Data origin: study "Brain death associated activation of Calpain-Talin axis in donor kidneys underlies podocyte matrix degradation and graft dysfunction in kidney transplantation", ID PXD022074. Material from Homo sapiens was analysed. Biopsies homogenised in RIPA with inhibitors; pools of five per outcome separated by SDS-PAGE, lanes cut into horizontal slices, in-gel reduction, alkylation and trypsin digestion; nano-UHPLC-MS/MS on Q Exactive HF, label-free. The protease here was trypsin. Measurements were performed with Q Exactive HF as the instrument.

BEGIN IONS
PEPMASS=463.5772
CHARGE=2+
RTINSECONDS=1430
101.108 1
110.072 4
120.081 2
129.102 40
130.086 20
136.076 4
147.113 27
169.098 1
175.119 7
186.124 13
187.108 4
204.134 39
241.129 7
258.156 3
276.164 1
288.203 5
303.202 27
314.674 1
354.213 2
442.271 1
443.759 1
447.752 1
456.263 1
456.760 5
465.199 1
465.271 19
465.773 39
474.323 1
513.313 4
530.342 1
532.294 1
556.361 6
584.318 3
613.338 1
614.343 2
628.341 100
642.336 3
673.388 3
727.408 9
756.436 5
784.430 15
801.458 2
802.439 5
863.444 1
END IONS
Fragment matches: -
Candidate: not identified